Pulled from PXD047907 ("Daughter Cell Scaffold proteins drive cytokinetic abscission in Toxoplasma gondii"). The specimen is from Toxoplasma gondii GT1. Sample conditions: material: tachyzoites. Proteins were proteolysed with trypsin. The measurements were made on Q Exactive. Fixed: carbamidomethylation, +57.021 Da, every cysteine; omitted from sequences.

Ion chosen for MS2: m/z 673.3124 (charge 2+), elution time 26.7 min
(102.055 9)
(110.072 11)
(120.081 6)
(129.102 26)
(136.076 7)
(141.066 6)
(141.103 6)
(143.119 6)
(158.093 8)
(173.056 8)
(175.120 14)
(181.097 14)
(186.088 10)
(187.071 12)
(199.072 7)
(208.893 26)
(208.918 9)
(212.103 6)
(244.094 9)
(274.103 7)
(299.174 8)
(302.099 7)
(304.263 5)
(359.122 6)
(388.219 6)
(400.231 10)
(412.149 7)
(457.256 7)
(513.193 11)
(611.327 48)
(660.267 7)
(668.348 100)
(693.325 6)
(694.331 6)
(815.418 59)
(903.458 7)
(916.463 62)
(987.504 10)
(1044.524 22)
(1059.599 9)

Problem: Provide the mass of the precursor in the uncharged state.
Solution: Computed: 1344.610 Da. Method: (m/z − 1.00728) × 2.

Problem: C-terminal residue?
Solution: Arginine, written R.

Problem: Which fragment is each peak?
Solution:
m/z 102.055: immonium E
m/z 120.081: immonium F
m/z 158.093: y1-NH3
m/z 173.056: b2
m/z 175.120: y1
m/z 187.071: internal GE
m/z 212.103: internal GPG
m/z 244.094: internal GEG
m/z 274.103: a3
m/z 302.099: b3
m/z 359.122: b4
m/z 400.231: y4
m/z 412.149: b5-H2O
m/z 457.256: y5
m/z 513.193: b6-H2O
m/z 611.327: y7
m/z 660.267: b7-H2O
m/z 668.348: y8
m/z 815.418: y9
m/z 916.463: y10
m/z 987.504: y11
m/z 1044.524: y12

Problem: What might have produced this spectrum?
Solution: DGEGATFGPGGPGAR [almost certain]